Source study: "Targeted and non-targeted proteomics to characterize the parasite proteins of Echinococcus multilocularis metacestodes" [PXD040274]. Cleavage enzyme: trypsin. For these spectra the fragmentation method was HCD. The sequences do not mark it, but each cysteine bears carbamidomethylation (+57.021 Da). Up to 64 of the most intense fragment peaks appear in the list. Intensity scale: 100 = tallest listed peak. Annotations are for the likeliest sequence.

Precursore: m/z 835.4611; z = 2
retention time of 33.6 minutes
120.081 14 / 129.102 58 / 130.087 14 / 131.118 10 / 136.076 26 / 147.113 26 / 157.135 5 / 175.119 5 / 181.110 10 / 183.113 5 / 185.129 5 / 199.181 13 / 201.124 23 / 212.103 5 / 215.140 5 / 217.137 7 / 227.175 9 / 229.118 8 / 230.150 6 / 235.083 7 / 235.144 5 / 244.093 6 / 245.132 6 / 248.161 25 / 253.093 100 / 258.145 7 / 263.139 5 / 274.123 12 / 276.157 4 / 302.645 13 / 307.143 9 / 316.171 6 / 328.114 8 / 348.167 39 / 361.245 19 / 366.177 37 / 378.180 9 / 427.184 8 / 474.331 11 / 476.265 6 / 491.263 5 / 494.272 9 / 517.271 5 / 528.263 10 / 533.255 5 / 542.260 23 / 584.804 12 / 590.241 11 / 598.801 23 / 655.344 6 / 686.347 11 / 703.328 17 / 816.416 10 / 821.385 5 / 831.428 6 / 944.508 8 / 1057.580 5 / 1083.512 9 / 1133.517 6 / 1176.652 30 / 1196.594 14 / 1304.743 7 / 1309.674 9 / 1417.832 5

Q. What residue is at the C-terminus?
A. The residue is lysine (K).

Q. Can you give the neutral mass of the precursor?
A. Multiplying (m/z − 1.00728) by 2 gives a neutral mass of 1668.908 Da.

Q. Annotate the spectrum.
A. y(1) +K (147.113) | y(2) +T (248.161) | y(3) +L (361.245) | y(4) +I (474.331) | y(10) (1176.652) | y(11) +K (1304.743) | y(12) +I (1417.832) | b(2) +HD (253.093) | b(3) +I (366.177) | b(4) +K (494.272) | b(7) +PDD (821.385) | b(9) +VY (1083.512) | b(9)++ (542.260) | b(10) +I (1196.594) | b(10)++ (598.801) | b(11) +I (1309.674) | b(11)++ (655.344) | y(1)-H2O (129.102) | y(1)-NH3 (130.087) | y(2)-H2O (230.150) | b(2)-H2O (235.083) | b(3)-H2O (348.167) | b(4)-H2O (476.265) | b(9)-H2O++ (533.255) | int II-CO (199.181) | int DI-CO (201.124) | int LT (215.140) | int II (227.175) | int DI (229.118) | int VY-CO (235.144) | int VY (263.139) | int PDD (328.114) | int PDDV (427.184) | int PDDVYI (703.328) | Imm-Y (136.076)

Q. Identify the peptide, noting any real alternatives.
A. HDIKPDDVYIILTK (confidence 0.99)

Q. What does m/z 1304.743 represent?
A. m/z 1304.743 is assigned as y(11), that is, the last 11 residues (KPDDVYIILTK), charge 1+.

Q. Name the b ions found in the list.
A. b2, b3, b4, b7, b9, b10 and b11.

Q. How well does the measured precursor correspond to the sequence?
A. The expected m/z is 835.4616, making the error -0.6 ppm.

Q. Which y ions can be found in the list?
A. y1, y2, y3, y4, y10, y11 and y12.